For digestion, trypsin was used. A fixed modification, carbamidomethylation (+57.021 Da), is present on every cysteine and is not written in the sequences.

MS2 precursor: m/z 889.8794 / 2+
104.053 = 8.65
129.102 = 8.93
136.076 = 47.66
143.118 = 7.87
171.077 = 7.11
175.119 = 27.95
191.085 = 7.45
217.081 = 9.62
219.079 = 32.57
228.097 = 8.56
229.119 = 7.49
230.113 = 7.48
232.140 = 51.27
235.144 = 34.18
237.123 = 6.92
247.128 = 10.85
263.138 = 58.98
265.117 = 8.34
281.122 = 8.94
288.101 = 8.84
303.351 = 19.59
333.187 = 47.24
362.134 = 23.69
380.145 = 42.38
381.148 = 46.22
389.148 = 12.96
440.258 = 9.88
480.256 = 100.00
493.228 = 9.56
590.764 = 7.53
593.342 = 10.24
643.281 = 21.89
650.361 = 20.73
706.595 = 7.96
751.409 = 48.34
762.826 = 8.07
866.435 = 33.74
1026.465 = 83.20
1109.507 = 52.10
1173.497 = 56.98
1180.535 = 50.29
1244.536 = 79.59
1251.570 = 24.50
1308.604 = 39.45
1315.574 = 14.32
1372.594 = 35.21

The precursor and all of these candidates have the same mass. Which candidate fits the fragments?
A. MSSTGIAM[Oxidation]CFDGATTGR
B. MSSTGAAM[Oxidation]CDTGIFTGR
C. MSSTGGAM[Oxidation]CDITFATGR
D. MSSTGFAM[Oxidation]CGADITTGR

MSSTGAAM[Oxidation]CDTGIFTGR, choice B. Match counts for b and y ions: 6 for A, 14 for B, 6 for C and 6 for D.

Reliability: 0.99
Fragment matches:
  104.053 imm M
  175.119 y1
  191.085 a2
  217.081 int. DT
  219.079 b2
  230.113 int. TGA
  232.140 y2
  288.101 b3-H2O
  333.187 y3
  389.148 b4-H2O
  480.256 y4
  593.342 y5
  650.361 y6
  751.409 y7
  866.435 y8
  1026.465 y9
  1109.507 y10-CH4SO
  1173.497 y10
  1180.535 y11-CH4SO
  1244.536 y11
  1251.570 y12-CH4SO
  1308.604 y13-CH4SO
  1315.574 y12
  1372.594 y13